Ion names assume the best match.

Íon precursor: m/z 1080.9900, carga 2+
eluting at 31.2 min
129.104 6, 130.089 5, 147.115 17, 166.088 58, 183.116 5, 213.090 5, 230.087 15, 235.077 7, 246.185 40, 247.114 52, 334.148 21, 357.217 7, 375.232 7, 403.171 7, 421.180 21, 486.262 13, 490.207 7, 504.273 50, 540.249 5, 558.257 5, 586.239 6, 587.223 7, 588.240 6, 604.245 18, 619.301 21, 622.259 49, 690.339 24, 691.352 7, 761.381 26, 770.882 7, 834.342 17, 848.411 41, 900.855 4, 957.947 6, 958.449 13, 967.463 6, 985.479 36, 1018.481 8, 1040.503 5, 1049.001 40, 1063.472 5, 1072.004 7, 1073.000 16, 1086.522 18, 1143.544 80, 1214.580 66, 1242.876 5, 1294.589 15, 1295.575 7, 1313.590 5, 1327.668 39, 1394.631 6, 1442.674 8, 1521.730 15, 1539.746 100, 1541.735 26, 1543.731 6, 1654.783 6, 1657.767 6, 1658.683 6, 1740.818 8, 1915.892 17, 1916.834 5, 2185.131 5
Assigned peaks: 147.115 (y1 +K), 246.185 (y2 +V), 375.232 (y3 +E), 504.273 (y4 +E), 619.301 (y5 +D), 690.339 (y6 +A), 761.381 (y7 +A), 848.411 (y8 +S), 985.479 (y9 +H), 1086.522 (y10 +T), 1143.544 (y11 +G), 1214.580 (y12 +A), 1327.668 (y13 +L), 1539.746 (y15 +PD), 1740.818 (y17 +SN), 957.947 (y19++ +SS), 247.114 (b2 +VM(ox)), 334.148 (b3 +S), 421.180 (b4 +S), 622.259 (b6 +SN), 834.342 (b8 +PD), 1313.590 (b13), 129.104 (y1-H2O), 130.089 (y1-NH3), 357.217 (y3-H2O), 486.262 (y4-H2O), 967.463 (y9-H2O), 1521.730 (y15-H2O), 183.116 (b2-CH4SO), 403.171 (b4-H2O), 490.207 (b5-H2O), 558.257 (b6-CH4SO), 604.245 (b6-H2O), 1295.575 (b13-H2O), 1049.001 (p-CH4SO++), 1072.004 (p-H2O++), 213.090 (int PD), 235.077 (int M(ox)S), 958.449 (y19++ M+1)
Ranking: {"VM(ox)SSSNPDLAGTHSAADEEVK": "good"}
Theoretical neutral mass: 2159.9641 Da; Source protein: Dedicator of cytokinesis protein 8 (DOCK8, Q8NF50); Neutral mass: 2159.965 Da; Residues whose order the peaks leave open: V1-M2, S5-N6, P7-D8

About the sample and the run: The sample derives from Homo sapiens. Protein digestion was performed with trypsin. Fragmentation technique: HCD.